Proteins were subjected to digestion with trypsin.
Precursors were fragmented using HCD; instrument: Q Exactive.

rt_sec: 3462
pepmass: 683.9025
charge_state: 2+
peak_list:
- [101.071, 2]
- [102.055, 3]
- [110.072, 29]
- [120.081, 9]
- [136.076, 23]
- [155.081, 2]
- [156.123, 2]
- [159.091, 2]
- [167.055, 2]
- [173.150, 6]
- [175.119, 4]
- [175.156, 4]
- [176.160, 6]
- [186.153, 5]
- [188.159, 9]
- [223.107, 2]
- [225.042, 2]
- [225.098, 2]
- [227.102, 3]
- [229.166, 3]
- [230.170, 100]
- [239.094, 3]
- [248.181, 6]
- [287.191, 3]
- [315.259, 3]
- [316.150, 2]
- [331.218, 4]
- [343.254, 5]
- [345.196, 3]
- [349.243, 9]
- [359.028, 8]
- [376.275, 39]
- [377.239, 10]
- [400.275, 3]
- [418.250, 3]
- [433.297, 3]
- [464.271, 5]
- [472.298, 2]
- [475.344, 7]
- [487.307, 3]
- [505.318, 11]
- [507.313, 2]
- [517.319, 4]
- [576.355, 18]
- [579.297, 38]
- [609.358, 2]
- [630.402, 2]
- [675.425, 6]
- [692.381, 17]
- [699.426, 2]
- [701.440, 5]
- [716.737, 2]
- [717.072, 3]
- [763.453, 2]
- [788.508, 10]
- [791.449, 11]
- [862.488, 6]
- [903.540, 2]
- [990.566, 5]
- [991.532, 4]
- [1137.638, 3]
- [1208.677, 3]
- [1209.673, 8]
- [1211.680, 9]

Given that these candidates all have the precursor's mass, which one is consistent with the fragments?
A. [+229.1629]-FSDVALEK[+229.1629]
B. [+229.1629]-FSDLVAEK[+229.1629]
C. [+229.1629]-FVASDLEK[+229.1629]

It is B, [+229.1629]-FSDLVAEK[+229.1629].

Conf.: 99%
Peak annotations:
  102.055 immonium E
  120.081 immonium F
  230.170 cleaved tag
  316.150 internal-SDL
  349.243 a_1+
  376.275 y_1+
  377.239 b_1+
  464.271 b_2+
  487.307 y_2-H2O+
  505.318 y_2+
  576.355 y_3+
  579.297 b_3+
  675.425 y_4+
  692.381 b_4+
  763.453 a_5+
  788.508 y_5+
  791.449 b_5+
  862.488 b_6+
  903.540 y_6+
  990.566 y_7+
  991.532 b_7+